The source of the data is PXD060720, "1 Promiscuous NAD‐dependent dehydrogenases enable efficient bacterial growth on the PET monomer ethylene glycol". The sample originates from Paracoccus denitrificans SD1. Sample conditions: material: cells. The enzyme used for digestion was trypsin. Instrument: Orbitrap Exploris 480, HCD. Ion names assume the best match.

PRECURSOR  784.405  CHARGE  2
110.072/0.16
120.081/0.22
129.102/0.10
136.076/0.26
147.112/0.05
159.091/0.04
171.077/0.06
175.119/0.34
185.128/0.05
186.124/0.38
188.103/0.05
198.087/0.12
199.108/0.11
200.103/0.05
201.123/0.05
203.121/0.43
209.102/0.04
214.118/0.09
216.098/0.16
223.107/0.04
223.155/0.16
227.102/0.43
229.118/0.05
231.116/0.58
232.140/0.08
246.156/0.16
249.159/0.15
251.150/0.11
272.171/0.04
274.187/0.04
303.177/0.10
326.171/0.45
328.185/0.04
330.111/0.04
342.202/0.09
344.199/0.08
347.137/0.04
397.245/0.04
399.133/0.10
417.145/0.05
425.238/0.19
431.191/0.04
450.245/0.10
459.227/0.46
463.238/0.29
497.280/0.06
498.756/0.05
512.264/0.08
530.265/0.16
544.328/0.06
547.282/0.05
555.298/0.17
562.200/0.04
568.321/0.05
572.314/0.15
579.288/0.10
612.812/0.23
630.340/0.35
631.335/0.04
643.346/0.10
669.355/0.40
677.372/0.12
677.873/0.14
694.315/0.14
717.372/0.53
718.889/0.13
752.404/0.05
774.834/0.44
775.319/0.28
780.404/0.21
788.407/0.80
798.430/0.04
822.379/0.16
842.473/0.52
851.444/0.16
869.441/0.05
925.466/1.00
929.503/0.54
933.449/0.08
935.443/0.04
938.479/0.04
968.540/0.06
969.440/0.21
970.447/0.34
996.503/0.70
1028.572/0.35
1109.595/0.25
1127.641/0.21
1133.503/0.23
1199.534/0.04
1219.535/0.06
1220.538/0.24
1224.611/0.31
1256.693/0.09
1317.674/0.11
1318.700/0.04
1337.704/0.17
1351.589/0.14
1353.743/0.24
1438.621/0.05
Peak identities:
| m/z | ion |
|---|---|
| 110.072 | Imm-H |
| 175.119 | y1 |
| 185.128 | internal LA |
| 201.123 | internal ID-CO |
| 203.121 | a2 |
| 209.102 | internal AH |
| 229.118 | internal ID |
| 231.116 | b2 |
| 274.187 | y2 |
| 328.185 | internal VID |
| 342.202 | internal IDL |
| 344.199 | b3 |
| 459.227 | b4 |
| 463.238 | y8^2 |
| 498.756 | y9^2 |
| 555.298 | y10^2 |
| 572.314 | b5 |
| 612.812 | y11^2 |
| 630.340 | y5 |
| 643.346 | b6 |
| 669.355 | y12^2 |
| 717.372 | y6 |
| 718.889 | y13^2 |
| 780.404 | b7 |
| 788.407 | y7 |
| 851.444 | b8 |
| 925.466 | y8 |
| 938.479 | b9 |
| 996.503 | y9 |
| 1109.595 | y10 |
| 1224.611 | y11 |
| 1337.704 | y12 |
Best hit: MVIDLAHASPQMVR
Certainty: very high
Mods: none
Theoretical neutral mass: 1566.8011 Da
Bond coverage: 11 of 13
Measured neutral mass: 1566.795 Da
Order taken from the database: P10-M12
Likely co-fragmented peptide: NVPEVVSPVVSVDAR [z=2] - b2 214.118, y2 246.156, y5 547.282, y8 842.473, y9 929.503, y10 1028.572, y11 1127.641, y12 1256.693, y13 1353.743